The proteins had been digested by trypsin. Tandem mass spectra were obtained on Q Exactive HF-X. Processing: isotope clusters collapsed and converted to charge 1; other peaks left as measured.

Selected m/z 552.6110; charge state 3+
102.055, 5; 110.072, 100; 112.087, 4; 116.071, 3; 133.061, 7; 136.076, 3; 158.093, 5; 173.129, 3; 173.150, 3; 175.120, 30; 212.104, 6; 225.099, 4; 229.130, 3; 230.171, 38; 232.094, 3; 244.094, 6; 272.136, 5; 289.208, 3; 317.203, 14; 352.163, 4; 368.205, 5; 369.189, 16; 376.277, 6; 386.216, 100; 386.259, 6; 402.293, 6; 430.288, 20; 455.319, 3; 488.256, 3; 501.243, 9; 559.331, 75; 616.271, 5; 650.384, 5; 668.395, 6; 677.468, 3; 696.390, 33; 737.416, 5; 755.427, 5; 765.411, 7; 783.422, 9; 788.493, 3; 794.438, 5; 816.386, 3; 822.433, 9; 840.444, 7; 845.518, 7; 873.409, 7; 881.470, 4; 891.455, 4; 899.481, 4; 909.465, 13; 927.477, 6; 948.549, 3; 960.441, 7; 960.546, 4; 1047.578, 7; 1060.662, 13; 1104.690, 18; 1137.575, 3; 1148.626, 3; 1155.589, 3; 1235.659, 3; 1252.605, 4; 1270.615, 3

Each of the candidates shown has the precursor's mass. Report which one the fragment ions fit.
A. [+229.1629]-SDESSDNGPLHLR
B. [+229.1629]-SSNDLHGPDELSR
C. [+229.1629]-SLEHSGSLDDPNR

Pick C, [+229.1629]-SLEHSGSLDDPNR. Matches (b and y ions) = 2 for A, 3 for B and 16 for C.

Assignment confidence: confident, 99%
Assigned peaks: {"Imm-E": 102.055, "Imm-H": 110.072, "Imm-R-NH3": 112.087, "y1-NH3": 158.093, "y1": 175.120, "internal PN": 212.104, "internal HS": 225.099, "tag ion": 230.171, "internal SGS": 232.094, "y2-NH3": 272.136, "a1": 289.208, "b1": 317.203, "y3-H2O": 368.205, "y3-NH3": 369.189, "y3": 386.216, "a2": 402.293, "b2": 430.288, "y4": 501.243, "b3": 559.331, "y5": 616.271, "a4": 668.395, "b4": 696.390, "a5": 755.427, "b5-H2O": 765.411, "b5": 783.422, "y7": 816.386, "b6-H2O": 822.433, "b6": 840.444, "y8": 873.409, "a7": 899.481, "b7-H2O": 909.465, "b7": 927.477, "y9": 960.441, "b9-H2O": 1137.575, "b9": 1155.589, "b10-H2O": 1252.605, "b10": 1270.615}